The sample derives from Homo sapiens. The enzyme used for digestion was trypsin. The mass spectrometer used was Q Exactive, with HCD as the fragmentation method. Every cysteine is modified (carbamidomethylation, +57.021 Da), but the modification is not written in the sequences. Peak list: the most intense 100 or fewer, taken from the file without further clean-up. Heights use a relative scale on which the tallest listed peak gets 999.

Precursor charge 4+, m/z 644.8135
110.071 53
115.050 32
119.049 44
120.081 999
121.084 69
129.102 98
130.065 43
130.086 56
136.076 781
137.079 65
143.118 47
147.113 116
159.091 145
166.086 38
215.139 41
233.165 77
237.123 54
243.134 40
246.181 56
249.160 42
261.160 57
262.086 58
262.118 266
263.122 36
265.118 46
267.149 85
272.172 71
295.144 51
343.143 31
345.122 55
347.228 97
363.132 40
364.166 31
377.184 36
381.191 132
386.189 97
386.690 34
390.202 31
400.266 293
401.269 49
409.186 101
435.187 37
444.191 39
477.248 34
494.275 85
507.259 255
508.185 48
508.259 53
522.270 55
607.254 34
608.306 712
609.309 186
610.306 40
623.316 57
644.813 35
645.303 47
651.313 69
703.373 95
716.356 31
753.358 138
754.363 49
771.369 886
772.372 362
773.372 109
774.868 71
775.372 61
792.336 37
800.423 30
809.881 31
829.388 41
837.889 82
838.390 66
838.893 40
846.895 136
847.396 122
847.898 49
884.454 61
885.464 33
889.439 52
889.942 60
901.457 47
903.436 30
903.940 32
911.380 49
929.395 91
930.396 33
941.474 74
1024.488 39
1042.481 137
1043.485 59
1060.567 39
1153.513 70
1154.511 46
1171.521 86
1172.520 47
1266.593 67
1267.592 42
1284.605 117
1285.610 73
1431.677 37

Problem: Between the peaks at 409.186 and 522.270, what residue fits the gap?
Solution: Peak-to-peak difference 113.084; matches leucine or isoleucine (L/I), residue mass 113.084.

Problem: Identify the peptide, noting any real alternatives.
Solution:
  GGFFLEIHKTDTSDSGLYTCTVK 99%

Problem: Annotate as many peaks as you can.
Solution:
110.07  imm H
115.05  b2
120.08  imm F
121.08  imm F isotope
129.10  y1-H2O
130.09  y1-NH3
136.08  imm Y
137.08  imm Y isotope
147.11  y1
215.14  internal LE-CO
233.17  internal FL-CO
237.12  internal YT-CO
243.13  internal LE
246.18  y2
261.16  internal FL
262.09  internal TC
262.12  b3
263.12  b3 isotope
265.12  internal YT
267.15  internal FF-CO
295.14  internal FF
345.12  internal TCT-H2O
347.23  y3
363.13  internal TCT
377.18  y6-H2O²⁺
381.19  a4
386.19  y6²⁺
386.69  y6²⁺ isotope
390.20  internal FLE
409.19  b4
494.28  a5
507.26  y4
508.26  y4 isotope
522.27  b5
608.31  y5
609.31  y5 isotope
610.31  y5 2nd isotope
623.32  b11²⁺
644.81  precursor⁴⁺
651.31  b6
753.36  y6-H2O
754.36  y6-H2O isotope
771.37  y6
772.37  y6 isotope
773.37  y6 2nd isotope
774.87  b14²⁺
775.37  b14²⁺ isotope
829.39  y15-H2O²⁺
837.89  b16-H2O²⁺
838.39  b16-H2O²⁺ isotope
838.89  b16-H2O²⁺ 2nd isotope
846.90  b16²⁺
847.40  b16²⁺ isotope
847.90  b16²⁺ 2nd isotope
884.45  y7
885.46  y7 isotope
901.46  b8
903.44  b17²⁺
903.94  b17²⁺ isotope
941.47  y8

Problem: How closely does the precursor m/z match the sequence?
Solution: The error is -0.6 ppm relative to the theoretical m/z of 644.8139.